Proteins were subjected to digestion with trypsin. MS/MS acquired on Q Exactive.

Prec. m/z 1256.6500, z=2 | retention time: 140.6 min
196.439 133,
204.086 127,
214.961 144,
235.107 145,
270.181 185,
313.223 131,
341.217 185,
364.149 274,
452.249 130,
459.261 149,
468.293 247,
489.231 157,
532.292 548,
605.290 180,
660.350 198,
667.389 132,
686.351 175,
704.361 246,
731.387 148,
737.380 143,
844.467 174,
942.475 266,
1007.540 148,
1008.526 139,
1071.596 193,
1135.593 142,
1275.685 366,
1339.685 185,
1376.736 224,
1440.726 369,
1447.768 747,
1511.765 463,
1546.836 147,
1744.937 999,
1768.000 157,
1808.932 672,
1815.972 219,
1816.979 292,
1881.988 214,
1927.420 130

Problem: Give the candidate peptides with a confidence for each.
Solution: LGVAYEAPTVATGFGAYLAQPLM[Oxidation]R, secure

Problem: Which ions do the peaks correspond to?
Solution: 532.292: y4 | 660.350: y5 | 731.387: y6 | 844.467: y7 | 1007.540: y8 | 1135.593: y10 | 1339.685: y12 | 1440.726: y13 | 1511.765: y14 | 1808.932: y17 | 270.181: b3 | 341.217: b4 | 704.361: b7 | 468.293: y4-CH4SO | 667.389: y6-CH4SO | 1071.596: y10-CH4SO | 1275.685: y12-CH4SO | 1376.736: y13-CH4SO | 1447.768: y14-CH4SO | 1546.836: y15-CH4SO | 1744.937: y17-CH4SO | 1815.972: y18-CH4SO | 686.351: b7-H2O | 313.223: a4 | 364.149: AYE internal | 1816.979: y18-CH4SO M+1

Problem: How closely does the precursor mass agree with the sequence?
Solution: Calc. m/z 1256.6489, error +0.9 ppm.